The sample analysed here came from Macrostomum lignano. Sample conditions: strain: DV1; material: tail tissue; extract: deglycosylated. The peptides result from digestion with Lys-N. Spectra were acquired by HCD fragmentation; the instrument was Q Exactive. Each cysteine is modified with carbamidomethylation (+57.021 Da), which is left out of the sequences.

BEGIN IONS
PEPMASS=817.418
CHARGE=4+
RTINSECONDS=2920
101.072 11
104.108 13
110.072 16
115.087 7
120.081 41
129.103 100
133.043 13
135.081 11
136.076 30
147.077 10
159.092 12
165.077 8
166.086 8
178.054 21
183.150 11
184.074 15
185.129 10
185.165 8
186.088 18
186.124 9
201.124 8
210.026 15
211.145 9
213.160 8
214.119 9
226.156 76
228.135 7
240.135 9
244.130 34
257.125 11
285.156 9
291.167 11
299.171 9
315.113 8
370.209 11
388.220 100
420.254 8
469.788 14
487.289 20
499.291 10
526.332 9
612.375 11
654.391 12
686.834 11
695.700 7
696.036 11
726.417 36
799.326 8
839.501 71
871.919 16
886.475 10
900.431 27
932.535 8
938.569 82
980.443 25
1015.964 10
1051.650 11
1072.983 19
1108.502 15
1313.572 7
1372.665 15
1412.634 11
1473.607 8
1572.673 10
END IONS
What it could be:
* KALADIGGIVLANACGPCIGQWDRQDVPKGS, 99%
Molecular formula: C140H228N42O44S2 | Intensity explained: 62% | Backbone bonds with an ion: 16 of 30 | Measured neutral mass: 3265.643 Da
What each peak is: {"291.17": "y(3)", "388.22": "y(4)", "487.29": "y(5)", "886.48": "y(8)", "1372.67": "y(12)", "686.83": "y(12)++", "871.92": "y(15)++", "900.43": "y(16)++", "980.44": "y(17)++", "1015.96": "y(18)++", "1072.98": "y(19)++", "1108.50": "y(20)++", "499.29": "b(5)", "612.38": "b(6)", "726.42": "b(8)", "839.50": "b(9)", "420.25": "b(9)++", "938.57": "b(10)", "469.79": "b(10)++", "1051.65": "b(11)", "526.33": "b(11)++", "654.39": "b(14)++", "370.21": "y(4)-H2O", "185.13": "int AL", "185.17": "int IV-CO", "186.09": "int AN", "186.12": "int KG", "213.16": "int IV", "226.16": "int PK", "228.14": "int IGG", "257.13": "int ANA", "299.17": "int LAN", "315.11": "int CGP", "101.07": "imm. Q", "133.04": "imm. C(cam)", "159.09": "imm. W"}